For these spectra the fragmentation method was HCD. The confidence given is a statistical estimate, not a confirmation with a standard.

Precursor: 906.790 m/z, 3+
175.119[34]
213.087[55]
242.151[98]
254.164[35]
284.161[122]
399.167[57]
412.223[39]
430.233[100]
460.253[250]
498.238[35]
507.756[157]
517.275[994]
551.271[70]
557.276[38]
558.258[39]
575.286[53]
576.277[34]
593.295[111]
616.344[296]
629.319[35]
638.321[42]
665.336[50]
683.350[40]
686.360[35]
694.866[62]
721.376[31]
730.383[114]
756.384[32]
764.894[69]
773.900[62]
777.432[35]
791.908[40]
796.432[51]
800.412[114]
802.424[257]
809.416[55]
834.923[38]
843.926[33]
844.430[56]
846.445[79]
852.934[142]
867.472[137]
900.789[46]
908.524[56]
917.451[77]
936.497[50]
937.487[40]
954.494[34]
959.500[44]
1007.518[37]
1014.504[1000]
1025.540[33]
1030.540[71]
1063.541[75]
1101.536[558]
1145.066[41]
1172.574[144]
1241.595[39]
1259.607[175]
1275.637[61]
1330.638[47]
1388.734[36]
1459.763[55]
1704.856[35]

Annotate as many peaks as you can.
175.12 is y1, 460.25 is y4, 517.28 is y5, 616.34 is y6, 802.42 is y7, 917.45 is y8, 1014.50 is y9, 507.76 is y9^2+, 1101.54 is y10, 551.27 is y10^2+, 1172.57 is y11, 1259.61 is y12, 1330.64 is y13, 1063.54 is y21^2+, 1145.07 is y22^2+, 430.23 is b4, 593.30 is b5, 846.45 is b7, 1030.54 is b9, 1275.64 is b12, 638.32 is b12^2+, 1388.73 is b13, 694.87 is b13^2+, 1459.76 is b14, 730.38 is b14^2+, 773.90 is b15^2+, 809.42 is b16^2+, 1704.86 is b17, 852.93 is b17^2+, 1241.60 is y12-H2O, 284.16 is b3-H2O, 412.22 is b4-H2O, 575.29 is b5-H2O, 629.32 is b12-H2O^2+, 721.38 is b14-H2O^2+, 764.89 is b15-H2O^2+, 800.41 is b16-H2O^2+, 843.93 is b17-H2O^2+, 900.79 is prec-H2O^3+, 213.09 is internal PD, 242.15 is internal LQ, 254.16 is internal PR, 399.17 is internal PDW, 498.24 is internal PDWV, 844.43 is b17-H2O^2+ isotope

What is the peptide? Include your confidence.
STLQYPRPSSGTLASASPDWVGPSTR
Reliability: 0.99

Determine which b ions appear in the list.
b4, b5, b7, b9, b12, b13, b14, b15, b16 and b17.

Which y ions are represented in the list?
y1, y4, y5, y6, y7, y8, y9, y10, y11, y12, y13, y21 and y22.

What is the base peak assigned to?
The signal at m/z 1014.504 is annotated y9: the last 9 residues (PDWVGPSTR), charge 1+.

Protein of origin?
Disabled homolog 2-interacting protein (DAB2IP, Q5VWQ8), residues 941 to 966.